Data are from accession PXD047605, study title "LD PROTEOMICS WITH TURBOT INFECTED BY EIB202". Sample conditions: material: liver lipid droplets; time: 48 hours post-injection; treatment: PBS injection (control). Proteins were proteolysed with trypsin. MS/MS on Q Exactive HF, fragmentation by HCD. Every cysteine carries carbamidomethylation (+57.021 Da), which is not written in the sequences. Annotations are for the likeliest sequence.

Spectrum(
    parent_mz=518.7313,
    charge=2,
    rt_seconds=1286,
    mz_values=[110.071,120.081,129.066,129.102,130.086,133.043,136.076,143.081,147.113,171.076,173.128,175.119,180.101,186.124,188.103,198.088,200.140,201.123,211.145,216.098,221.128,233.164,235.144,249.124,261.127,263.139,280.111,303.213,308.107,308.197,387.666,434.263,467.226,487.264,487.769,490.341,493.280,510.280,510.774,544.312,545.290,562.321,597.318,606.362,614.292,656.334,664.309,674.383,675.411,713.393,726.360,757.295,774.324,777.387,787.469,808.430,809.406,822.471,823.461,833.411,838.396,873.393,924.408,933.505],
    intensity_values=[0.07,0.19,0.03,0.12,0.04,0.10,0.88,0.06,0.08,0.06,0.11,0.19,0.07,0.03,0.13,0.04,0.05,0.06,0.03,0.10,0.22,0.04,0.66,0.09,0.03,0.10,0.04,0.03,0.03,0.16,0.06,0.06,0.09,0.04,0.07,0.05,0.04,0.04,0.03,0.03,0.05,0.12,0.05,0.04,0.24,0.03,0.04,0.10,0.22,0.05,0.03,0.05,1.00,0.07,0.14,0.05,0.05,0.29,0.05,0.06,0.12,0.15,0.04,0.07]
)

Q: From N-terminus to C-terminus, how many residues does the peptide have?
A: 7 residues.

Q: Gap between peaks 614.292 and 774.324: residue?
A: gap=160.032; residue=cysteine (C) with carbamidomethylation; residue mass=160.031

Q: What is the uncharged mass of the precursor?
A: 1035.448 Da, the result of (m/z minus 1.00728) times 2.

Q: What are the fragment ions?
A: y1 +R = 175.12 | y3 +YE = 467.23 | y4 +F = 614.29 | y5 +C = 774.32 | y5^2+ = 387.67 | y6 +V = 873.39 | b2 +YV = 263.14 | y5-17 = 757.30 | a2 = 235.14 | int. CF-28 = 280.11 | int. CF = 308.11 | immonium F = 120.08 | immonium C(cam) = 133.04 | immonium Y = 136.08

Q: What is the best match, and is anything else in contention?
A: YVCFYER [99%]

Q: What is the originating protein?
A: Vacuolar protein sorting-associated protein 35 (F2P81_004982, A0A6A4TEL4), residues 874 to 880 (not unique: other genes encoding it, 2).